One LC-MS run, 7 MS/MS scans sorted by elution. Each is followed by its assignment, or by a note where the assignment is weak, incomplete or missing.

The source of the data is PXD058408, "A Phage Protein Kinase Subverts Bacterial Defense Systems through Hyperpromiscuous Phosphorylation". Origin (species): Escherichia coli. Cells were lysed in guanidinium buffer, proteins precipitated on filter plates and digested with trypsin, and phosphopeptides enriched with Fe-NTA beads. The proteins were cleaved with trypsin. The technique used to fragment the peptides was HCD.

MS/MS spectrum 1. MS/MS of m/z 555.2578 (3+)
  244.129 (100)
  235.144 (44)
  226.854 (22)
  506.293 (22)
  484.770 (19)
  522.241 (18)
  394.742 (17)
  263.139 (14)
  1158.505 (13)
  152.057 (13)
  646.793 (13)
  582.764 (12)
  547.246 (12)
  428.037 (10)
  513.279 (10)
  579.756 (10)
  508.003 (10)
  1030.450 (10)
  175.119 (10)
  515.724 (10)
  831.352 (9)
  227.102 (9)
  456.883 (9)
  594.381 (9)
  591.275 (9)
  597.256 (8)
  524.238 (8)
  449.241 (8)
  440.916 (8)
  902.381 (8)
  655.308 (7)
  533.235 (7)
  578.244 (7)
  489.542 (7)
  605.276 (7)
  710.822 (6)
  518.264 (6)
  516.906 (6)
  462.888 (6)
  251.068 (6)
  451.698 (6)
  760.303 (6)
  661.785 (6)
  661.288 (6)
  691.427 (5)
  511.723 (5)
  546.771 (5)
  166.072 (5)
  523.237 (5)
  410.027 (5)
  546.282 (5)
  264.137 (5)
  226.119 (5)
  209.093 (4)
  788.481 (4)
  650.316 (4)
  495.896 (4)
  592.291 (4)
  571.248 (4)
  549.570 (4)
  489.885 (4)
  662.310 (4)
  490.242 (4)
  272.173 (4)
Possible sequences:
1. VYAGNEHNHAAQQPQ: 90%
Elemental formula: C70H102N24O24 | Precursor error: +1.0 ppm | Intensity explained: 34%
Ion assignments: 226.119: y2-H2O | 227.102: y2-NH3 | 235.144: a2 | 244.129: y2 | 263.139: b2 | 511.723: b9^2+ | 547.246: b10^2+ | 582.764: b11^2+ | 646.793: b12^2+ | 710.822: b13^2+

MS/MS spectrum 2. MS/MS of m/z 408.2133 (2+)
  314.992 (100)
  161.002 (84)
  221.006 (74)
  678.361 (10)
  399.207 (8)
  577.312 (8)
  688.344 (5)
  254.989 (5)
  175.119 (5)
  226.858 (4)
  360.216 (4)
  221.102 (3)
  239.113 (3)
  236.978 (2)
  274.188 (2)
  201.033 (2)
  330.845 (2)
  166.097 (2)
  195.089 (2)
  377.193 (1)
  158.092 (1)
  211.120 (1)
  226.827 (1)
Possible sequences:
1. HTSIMAR: 75%
Ion assignments: 158.092: y1-NH3 | 175.119: y1 | 211.120: a2 | 221.102: b2-H2O | 239.113: b2 | 377.193: y3 | 399.207: precursor-H2O^2+ | 577.312: y5 | 678.361: y6

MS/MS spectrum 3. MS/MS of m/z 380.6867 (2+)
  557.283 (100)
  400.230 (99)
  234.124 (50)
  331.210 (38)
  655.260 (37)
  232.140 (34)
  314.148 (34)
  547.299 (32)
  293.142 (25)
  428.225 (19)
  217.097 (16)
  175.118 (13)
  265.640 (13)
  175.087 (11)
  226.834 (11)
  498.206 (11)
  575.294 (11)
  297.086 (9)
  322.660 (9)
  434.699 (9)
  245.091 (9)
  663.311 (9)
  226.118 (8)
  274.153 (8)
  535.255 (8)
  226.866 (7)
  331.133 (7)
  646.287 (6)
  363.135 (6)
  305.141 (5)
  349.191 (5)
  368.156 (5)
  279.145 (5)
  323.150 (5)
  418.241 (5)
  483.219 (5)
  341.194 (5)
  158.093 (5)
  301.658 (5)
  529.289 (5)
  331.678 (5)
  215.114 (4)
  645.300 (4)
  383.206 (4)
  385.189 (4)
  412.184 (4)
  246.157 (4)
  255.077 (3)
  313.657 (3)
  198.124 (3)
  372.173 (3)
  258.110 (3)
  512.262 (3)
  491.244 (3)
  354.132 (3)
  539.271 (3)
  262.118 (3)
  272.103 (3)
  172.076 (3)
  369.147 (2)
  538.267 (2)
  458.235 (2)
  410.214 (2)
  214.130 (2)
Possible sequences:
1. PQADAMK: 40%
Ion assignments: 198.124: a2 | 226.118: b2 | 279.145: b3-H2O | 349.191: y3 | 372.173: precursor-NH3^2+ | 412.184: b4 | 483.219: b5 | 535.255: y5 | 645.300: y6-H2O | 646.287: y6-NH3 | 663.311: y6

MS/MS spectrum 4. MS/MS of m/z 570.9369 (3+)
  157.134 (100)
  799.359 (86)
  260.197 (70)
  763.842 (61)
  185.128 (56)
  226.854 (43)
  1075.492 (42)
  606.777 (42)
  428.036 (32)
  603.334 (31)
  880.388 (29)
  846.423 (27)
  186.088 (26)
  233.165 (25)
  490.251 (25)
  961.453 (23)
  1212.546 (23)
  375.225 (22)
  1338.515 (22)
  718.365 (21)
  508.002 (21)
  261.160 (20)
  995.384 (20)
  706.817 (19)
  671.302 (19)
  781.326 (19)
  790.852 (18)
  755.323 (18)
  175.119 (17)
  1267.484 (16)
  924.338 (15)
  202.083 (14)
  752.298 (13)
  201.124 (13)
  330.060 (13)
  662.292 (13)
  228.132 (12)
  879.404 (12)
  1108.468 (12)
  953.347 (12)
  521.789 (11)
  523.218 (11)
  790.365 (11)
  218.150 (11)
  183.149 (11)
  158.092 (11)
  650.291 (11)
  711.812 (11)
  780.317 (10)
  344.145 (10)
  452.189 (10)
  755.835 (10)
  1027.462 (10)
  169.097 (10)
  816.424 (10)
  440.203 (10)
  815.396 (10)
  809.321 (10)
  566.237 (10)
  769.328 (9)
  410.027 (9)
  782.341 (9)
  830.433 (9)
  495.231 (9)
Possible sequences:
1. IANAEHNDGADIDDLK: 99%
Elemental formula: C70H111N21O29 | Precursor error: +1.9 ppm | Intensity explained: 58%
Ion assignments: 157.134: a2 | 158.092: int AN-CO | 185.128: b2 | 186.088: int AN | 260.197: y2 | 344.145: int DID | 375.225: y3 | 452.189: int NAEH | 490.251: y4 | 603.334: y5 | 606.777: y11^2+ | 662.292: y12-H2O^2+ | 671.302: y12^2+ | 706.817: y13^2+ | 718.365: y6 | 755.323: y14-NH3^2+ | 763.842: y14^2+ | 790.365: y15-H2O^2+ | 790.852: y15-NH3^2+ | 799.359: y15^2+ | 846.423: y8 | 961.453: y9 | 1075.492: y10 | 1108.468: b11 | 1212.546: y11

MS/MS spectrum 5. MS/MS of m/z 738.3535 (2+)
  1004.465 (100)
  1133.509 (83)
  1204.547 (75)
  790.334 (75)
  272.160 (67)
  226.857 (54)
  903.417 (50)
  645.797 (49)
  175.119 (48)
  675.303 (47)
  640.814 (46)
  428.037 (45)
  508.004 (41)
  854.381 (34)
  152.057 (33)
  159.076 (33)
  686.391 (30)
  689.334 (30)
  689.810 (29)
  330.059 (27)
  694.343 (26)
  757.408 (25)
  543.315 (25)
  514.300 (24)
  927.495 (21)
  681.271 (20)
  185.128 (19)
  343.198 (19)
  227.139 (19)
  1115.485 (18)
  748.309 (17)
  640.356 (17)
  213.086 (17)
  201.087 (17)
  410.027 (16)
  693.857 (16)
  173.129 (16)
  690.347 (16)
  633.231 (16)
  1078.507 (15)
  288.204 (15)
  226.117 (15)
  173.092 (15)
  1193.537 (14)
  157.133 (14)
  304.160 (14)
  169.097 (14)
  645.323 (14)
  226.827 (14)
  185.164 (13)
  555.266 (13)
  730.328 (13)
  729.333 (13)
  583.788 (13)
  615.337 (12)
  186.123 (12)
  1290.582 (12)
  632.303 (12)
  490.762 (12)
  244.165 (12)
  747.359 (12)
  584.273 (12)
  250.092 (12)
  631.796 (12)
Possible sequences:
1. SALAETLDNQEER: 99%
Elemental formula: C59H98N18O26 | Precursor error: +1.7 ppm | Intensity explained: 38%
Ion assignments: 159.076: b2 | 175.119: y1 | 244.165: a3 | 272.160: b3 | 304.160: y2 | 343.198: b4 | 675.303: y5 | 790.334: y6 | 903.417: y7 | 1004.465: y8 | 1115.485: y9-H2O | 1133.509: y9 | 1204.547: y10

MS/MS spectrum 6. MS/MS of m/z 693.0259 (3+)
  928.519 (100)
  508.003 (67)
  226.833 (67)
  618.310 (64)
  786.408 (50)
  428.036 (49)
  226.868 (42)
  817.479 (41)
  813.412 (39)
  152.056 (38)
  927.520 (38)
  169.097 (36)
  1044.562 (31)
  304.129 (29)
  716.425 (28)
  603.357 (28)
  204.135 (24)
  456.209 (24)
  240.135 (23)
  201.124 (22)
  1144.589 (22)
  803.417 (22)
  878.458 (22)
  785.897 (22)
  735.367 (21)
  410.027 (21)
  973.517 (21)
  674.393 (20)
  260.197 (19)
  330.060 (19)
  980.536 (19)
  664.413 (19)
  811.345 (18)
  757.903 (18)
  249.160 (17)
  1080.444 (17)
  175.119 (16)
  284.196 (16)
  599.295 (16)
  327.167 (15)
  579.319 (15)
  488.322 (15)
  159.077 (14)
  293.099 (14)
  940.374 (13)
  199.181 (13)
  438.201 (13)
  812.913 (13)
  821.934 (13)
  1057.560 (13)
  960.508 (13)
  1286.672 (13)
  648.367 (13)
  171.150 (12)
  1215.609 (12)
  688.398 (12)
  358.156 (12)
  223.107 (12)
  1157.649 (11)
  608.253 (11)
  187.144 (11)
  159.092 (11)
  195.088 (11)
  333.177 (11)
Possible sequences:
1. ASYLQYGHIAGIDEILEGK: 99%
Elemental formula: C94H145N23O30 | Precursor error: +1.5 ppm | Intensity explained: 19%
Ion assignments: 159.077: b2 | 204.135: y2 | 304.129: b3-H2O | 333.177: y3 | 579.319: y11^2+ | 688.398: y6 | 757.903: y14^2+ | 803.417: y7 | 812.913: y15-H2O^2+ | 813.412: y15-NH3^2+ | 821.934: y15^2+ | 878.458: y16^2+ | 973.517: y9 | 1044.562: y10 | 1157.649: y11

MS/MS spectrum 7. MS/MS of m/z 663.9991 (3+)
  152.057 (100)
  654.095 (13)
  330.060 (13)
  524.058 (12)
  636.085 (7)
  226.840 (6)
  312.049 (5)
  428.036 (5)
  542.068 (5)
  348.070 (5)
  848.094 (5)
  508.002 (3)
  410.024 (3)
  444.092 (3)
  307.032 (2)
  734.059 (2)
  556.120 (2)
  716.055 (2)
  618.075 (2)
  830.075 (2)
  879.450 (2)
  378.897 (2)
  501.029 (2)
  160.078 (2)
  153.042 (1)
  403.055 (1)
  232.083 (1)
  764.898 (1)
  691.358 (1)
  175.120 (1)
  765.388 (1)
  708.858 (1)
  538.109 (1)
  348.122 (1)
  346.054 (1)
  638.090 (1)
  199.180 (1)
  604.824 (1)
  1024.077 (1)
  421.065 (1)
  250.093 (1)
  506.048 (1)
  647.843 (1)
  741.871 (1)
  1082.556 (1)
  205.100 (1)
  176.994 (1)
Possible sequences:
1. MTDLFSSPDHTLDALGLR selected as M+1: 80%
Ion assignments: 175.120: y1 | 205.100: a2 | 348.122: b3 | 647.843: y12^2+ | 691.358: y13^2+ | 764.898: y14^2+